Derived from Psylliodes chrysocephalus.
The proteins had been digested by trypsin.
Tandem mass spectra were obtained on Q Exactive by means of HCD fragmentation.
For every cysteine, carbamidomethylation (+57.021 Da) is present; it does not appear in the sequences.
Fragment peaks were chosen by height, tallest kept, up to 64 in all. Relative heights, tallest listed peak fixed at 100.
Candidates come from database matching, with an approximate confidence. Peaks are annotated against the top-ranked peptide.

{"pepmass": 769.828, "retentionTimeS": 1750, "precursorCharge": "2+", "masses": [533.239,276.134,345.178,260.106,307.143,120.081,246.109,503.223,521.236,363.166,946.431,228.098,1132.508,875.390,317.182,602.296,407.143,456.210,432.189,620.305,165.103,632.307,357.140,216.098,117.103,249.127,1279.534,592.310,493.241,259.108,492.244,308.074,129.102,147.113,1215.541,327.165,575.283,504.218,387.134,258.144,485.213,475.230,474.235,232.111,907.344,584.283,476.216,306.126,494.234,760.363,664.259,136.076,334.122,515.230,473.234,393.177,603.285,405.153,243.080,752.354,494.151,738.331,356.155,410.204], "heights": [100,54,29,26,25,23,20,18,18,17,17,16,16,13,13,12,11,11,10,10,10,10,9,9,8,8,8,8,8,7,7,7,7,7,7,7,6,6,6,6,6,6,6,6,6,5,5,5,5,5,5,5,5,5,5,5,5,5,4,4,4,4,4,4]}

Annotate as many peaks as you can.
147.113 y1, 307.143 y2, 533.239 y4, 632.307 y5, 760.363 y6, 875.390 y7, 946.431 y8, 1132.508 y9, 1279.534 y10, 260.106 b2, 407.143 b3, 664.259 b5, 907.344 b7, 129.102 y1-H2O, 515.230 y4-H2O, 1215.541 y10-CH4SO, 232.111 a2, 387.134 internal PEC, 494.151 internal CM(+15.99)W

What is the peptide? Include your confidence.
VCM(+15.99)WADQVPECK
Assignment confidence: 99%